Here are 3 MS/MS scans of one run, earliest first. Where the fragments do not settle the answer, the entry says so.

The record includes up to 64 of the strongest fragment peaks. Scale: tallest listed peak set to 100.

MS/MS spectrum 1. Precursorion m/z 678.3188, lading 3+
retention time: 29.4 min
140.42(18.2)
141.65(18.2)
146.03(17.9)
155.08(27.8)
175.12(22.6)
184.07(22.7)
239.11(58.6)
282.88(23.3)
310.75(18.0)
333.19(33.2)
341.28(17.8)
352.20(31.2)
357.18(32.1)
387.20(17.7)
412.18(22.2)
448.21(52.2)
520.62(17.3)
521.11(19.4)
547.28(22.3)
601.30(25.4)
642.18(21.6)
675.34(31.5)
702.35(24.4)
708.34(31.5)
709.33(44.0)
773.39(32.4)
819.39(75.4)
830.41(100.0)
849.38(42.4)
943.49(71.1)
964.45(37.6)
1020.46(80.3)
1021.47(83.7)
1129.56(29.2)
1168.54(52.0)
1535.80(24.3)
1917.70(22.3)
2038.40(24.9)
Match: THLENNR(cit)FGGSGSQVDSAR [likely]; alternatively THLENN(deam)RFGGSGSQVDSAR [long shot]; alternatively THLEN(deam)NRFGGSGSQVDSAR [long shot]
These differ only in where the modification sits.
Neutral mass: 2031.935 Da
Labelled peaks (best match):
* 175.12 = y1
* 239.11 = b2
* 333.19 = y3
* 352.20 = b3
* 357.18 = int. LEN
* 448.21 = y4
* 547.28 = y5
* 675.34 = y6
* 709.33 = b6
* 819.39 = y8
* 849.38 = b7-NH3
* 1020.46 = y11
* 1021.47 = y11 M+1

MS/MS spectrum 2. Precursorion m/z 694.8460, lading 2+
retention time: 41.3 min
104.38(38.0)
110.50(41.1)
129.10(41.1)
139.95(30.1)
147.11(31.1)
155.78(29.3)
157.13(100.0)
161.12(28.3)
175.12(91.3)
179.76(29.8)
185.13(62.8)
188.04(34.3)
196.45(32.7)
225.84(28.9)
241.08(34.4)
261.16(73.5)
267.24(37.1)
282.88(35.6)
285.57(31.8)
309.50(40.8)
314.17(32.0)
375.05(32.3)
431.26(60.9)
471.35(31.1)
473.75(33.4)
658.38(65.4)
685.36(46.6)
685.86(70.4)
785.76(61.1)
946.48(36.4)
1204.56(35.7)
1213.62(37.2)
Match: ALEEC(cam)QGAVGLGGK [near certain]
Matched intensity: 40%
Neutral mass: 1387.677 Da
Labelled peaks:
* 129.10 = y1-H2O
* 147.11 = y1
* 157.13 = a2
* 185.13 = b2
* 261.16 = y3
* 314.17 = b3
* 431.26 = y5
* 473.75 = y10^2
* 658.38 = y8
* 946.48 = y10
* 1204.56 = y12

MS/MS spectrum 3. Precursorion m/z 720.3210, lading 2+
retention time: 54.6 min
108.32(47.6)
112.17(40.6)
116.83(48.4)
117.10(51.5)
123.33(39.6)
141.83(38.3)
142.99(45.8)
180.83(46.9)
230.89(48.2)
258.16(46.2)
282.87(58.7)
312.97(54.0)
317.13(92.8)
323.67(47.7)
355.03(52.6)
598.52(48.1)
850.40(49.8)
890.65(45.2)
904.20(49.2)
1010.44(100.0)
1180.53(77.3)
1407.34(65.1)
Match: VC(cam)GLC(cam)GNFN(deam)GNVK [toss-up]; alternatively VC(cam)GLC(cam)GN(deam)FNGNVK [long shot]; alternatively VC(cam)GLC(cam)GNFNGN(deam)VK [long shot]
These differ only in where the modification sits.
Neutral mass: 1438.627 Da
Labelled peaks (best match):
* 317.13 = b3
* 850.40 = y8
* 1010.44 = y9
* 1180.53 = y11

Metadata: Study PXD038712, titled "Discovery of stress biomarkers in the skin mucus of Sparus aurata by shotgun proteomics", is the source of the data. The sample was obtained from Sparus aurata. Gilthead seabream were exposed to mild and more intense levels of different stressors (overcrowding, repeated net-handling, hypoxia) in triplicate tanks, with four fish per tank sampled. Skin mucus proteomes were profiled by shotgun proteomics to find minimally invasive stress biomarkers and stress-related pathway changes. Protein digestion was performed with trypsin. Instrument of acquisition: Q Exactive.